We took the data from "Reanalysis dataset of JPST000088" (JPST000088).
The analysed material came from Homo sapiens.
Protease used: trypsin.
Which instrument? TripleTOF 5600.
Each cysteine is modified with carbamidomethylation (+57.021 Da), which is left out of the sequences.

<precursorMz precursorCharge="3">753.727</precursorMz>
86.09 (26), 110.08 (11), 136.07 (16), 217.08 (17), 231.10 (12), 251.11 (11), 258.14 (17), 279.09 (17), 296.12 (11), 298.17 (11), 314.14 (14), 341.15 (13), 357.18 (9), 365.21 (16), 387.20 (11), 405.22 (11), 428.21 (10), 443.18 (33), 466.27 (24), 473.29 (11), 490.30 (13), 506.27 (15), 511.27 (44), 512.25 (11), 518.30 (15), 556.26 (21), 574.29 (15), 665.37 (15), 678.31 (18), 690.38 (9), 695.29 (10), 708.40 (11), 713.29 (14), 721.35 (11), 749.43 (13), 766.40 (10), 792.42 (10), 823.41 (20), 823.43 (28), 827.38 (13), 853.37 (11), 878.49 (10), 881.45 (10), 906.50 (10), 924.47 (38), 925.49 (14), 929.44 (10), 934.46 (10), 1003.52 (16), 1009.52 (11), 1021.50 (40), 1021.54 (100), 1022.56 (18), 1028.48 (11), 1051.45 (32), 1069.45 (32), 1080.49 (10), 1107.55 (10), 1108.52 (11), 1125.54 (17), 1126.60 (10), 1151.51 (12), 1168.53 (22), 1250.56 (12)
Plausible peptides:
  TGVFLFTASSGGLPTDEITFAK (0.90)
Modifications: none; Molecular formula: C104H159N23O33; Explained intensity: 41%; Bond coverage: 11 of 21; Neutral mass: 2258.159 Da; Order not shown by the fragments: T1-F4, A8-S9, S10-G12, P14-T15, E17-I18, F20-K22
Assigned peaks: 365.21 [y3] | 387.20 [b4-18] | 405.22 [b4] | 443.18 [internal PTDE] | 466.27 [y4] | 490.30 [a5] | 511.27 [y9(2+)] | 518.30 [b5] | 556.26 [internal PTDEI] | 665.37 [b6] | 690.38 [y6-18] | 708.40 [y6] | 766.40 [b7] | 823.43 [y7] | 906.50 [b9-18] | 924.47 [b9] | 1003.52 [y9-18] | 1021.54 [y9] | 1107.55 [b12-18] | 1125.54 [b12]